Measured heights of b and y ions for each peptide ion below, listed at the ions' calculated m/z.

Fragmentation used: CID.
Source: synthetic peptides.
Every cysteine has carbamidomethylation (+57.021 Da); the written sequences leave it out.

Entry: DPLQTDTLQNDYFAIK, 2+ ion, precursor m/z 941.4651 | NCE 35
326.171 (120) <b3>
331.234 (140) <y3>
454.230 (280) <b4>
478.302 (170) <y4>
555.277 (260) <b5>
556.293 (40) <y9²⁺>
641.366 (260) <y5>
670.304 (240) <b6>
714.854 (10) <y12²⁺>
756.393 (190) <y6>
771.352 (240) <b7>
778.883 (180) <y13²⁺>
835.425 (120) <y14²⁺>
870.436 (620) <y7>
884.436 (710) <b8>
998.494 (890) <y8>
1012.495 (260) <b9>
1111.578 (510) <y9>
1126.537 (70) <b10>
1212.626 (490) <y10>
1241.564 (160) <b11>
1327.653 (550) <y11>
1404.628 (150) <b12>
1428.701 (1000) <y12>
1551.696 (140) <b13>
1556.759 (180) <y13>
1622.733 (120) <b14>
1669.843 (20) <y14>
1735.817 (180) <b15>

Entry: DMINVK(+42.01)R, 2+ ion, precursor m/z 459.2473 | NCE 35
175.119 (120) <y1>
247.075 (560) <b2>
336.214 (260) <y5²⁺>
345.224 (290) <y2>
360.159 (350) <b3>
372.191 (30) <b6²⁺>
401.734 (100) <y6²⁺>
444.293 (240) <y3>
474.202 (90) <b4>
558.336 (1000) <y4>
573.270 (160) <b5>
671.420 (810) <y5>
743.376 (150) <b6>

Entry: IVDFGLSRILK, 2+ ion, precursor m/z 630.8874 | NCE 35
213.160 (100) <b2>
260.197 (80) <y2>
328.187 (230) <b3>
365.253 (10) <y6²⁺>
373.281 (50) <y3>
393.763 (50) <y7²⁺>
444.751 (170) <b8²⁺>
467.298 (1000) <y8²⁺>
475.255 (30) <b4>
501.293 (40) <b9²⁺>
524.811 (730) <y9²⁺>
529.382 (80) <y4>
532.277 (60) <b5>
557.835 (20) <b10²⁺>
574.345 (330) <y10²⁺>
616.414 (300) <y5>
645.361 (10) <b6>
729.498 (140) <y6>
786.520 (500) <y7>
888.494 (150) <b8>
933.588 (300) <y8>
1001.578 (310) <b9>
1048.615 (540) <y9>
1114.662 (440) <b10>
1147.683 (20) <y10>

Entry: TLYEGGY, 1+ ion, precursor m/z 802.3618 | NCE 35
239.103 (30) <y2>
296.124 (70) <y3>
378.202 (130) <b3>
425.167 (270) <y4>
507.245 (380) <b4>
564.266 (250) <b5>
588.230 (1000) <y5>
621.288 (410) <b6>
701.314 (30) <y6>

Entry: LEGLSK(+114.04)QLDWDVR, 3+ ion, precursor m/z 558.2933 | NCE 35
175.119 (30) <y1>
243.134 (200) <b2>
274.187 (350) <y2>
288.150 (30) <y4²⁺>
300.155 (50) <b3>
345.664 (30) <y5²⁺>
371.708 (30) <b6²⁺>
389.214 (100) <y3>
402.206 (40) <y6²⁺>
413.239 (100) <b4>
435.738 (80) <b7²⁺>
466.235 (40) <y7²⁺>
492.280 (140) <b8²⁺>
500.271 (90) <b5>
549.793 (310) <b9²⁺>
575.294 (220) <y4>
587.304 (60) <y8²⁺>
630.820 (190) <y9²⁺>
642.833 (30) <b10²⁺>
687.362 (70) <y10²⁺>
690.321 (370) <y5>
700.346 (300) <b11²⁺>
715.873 (1000) <y11²⁺>
742.409 (80) <b6>
749.880 (30) <b12²⁺>
780.394 (250) <y12²⁺>
803.405 (120) <y6>
870.468 (60) <b7>
931.463 (30) <y7>
983.552 (20) <b8>

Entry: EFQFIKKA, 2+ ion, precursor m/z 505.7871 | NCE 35
218.150 (210) <y2>
277.118 (100) <b2>
303.702 (20) <y5²⁺>
346.245 (360) <y3>
367.732 (120) <y6²⁺>
397.216 (90) <b6²⁺>
405.177 (140) <b3>
441.266 (530) <y7²⁺>
459.329 (230) <y4>
461.263 (1000) <b7²⁺>
552.245 (80) <b4>
606.397 (260) <y5>
665.329 (80) <b5>
734.456 (240) <y6>
793.424 (30) <b6>
881.524 (20) <y7>
921.519 (40) <b7>

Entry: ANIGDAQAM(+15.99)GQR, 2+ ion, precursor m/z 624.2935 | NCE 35
186.087 (80) <b2>
299.171 (90) <b3>
303.178 (30) <y2>
356.193 (60) <b4>
360.199 (250) <y3>
389.187 (10) <y7²⁺>
446.701 (30) <y8²⁺>
471.220 (120) <b5>
475.211 (40) <y9²⁺>
507.234 (250) <y4>
531.753 (1000) <y10²⁺>
542.257 (130) <b6>
578.271 (530) <y5>
588.775 (110) <y11²⁺>
670.315 (120) <b7>
706.330 (340) <y6>
741.353 (80) <b8>
777.367 (280) <y7>
888.388 (130) <b9>
892.394 (200) <y8>
945.409 (30) <b10>
949.416 (710) <y9>
1062.500 (80) <y10>
1073.468 (110) <b11>

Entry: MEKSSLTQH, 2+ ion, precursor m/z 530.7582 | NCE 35
156.077 (165) <y1>
238.612 (33) <b4²⁺>
261.090 (231) <b2>
282.128 (11) <b5²⁺>
293.153 (33) <y5²⁺>
385.183 (220) <y3>
389.185 (154) <b3>
400.717 (681) <y7²⁺>
453.223 (286) <b8²⁺>
465.238 (121) <y8²⁺>
476.217 (231) <b4>
498.267 (308) <y4>
563.249 (66) <b5>
585.299 (308) <y5>
672.331 (1000) <y6>
676.333 (231) <b6>
777.381 (99) <b7>
800.426 (396) <y7>
905.440 (319) <b8>
929.469 (88) <y8>

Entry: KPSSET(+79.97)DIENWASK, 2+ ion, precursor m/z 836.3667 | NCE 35
305.182 (80) <y3>
313.187 (30) <b3>
400.219 (30) <b4>
413.155 (30) <b7²⁺>
424.219 (20) <y7²⁺>
469.697 (10) <b8²⁺>
491.261 (130) <y4>
529.262 (60) <b5>
572.240 (50) <y9²⁺>
591.240 (50) <b10²⁺>
605.304 (270) <y5>
636.761 (30) <y10²⁺>
680.277 (50) <y11²⁺>
684.279 (80) <b11²⁺>
710.276 (70) <b6>
719.798 (90) <b12²⁺>
723.793 (290) <y12²⁺>
734.347 (330) <y6>
763.314 (100) <b13²⁺>
772.319 (520) <y13²⁺>
825.303 (40) <b7>
847.431 (280) <y7>
938.387 (70) <b8>
962.458 (350) <y8>
1067.429 (100) <b9>
1143.472 (100) <y9>
1181.472 (60) <b10>
1272.514 (10) <y10>
1359.546 (190) <y11>
1367.552 (70) <b11>
1438.589 (120) <b12>
1446.578 (1000) <y12>
1525.621 (40) <b13>
1543.631 (10) <y13>

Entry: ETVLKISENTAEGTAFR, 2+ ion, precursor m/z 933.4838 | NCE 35
322.187 (21) <y2>
330.166 (52) <b3>
393.224 (31) <y3>
443.250 (42) <b4>
494.272 (21) <y4>
551.294 (146) <y5>
571.345 (31) <b5>
591.773 (10) <y11²⁺>
648.315 (52) <y12²⁺>
680.336 (94) <y6>
684.429 (240) <b6>
686.851 (10) <b13²⁺>
712.362 (104) <y13²⁺>
737.375 (52) <b14²⁺>
751.373 (115) <y7>
768.904 (1000) <y14²⁺>
771.461 (42) <b7>
772.894 (31) <b15²⁺>
818.439 (73) <y15²⁺>
852.421 (104) <y8>
868.963 (229) <y16²⁺>
900.504 (104) <b8>
966.464 (240) <y9>
1014.547 (21) <b9>
1095.506 (135) <y10>
1115.594 (21) <b10>
1182.539 (760) <y11>
1186.631 (31) <b11>
1295.623 (562) <y12>
1315.674 (62) <b12>
1372.695 (10) <b13>
1423.718 (115) <y13>
1473.743 (83) <b14>
1536.802 (31) <y14>
1691.849 (31) <b16>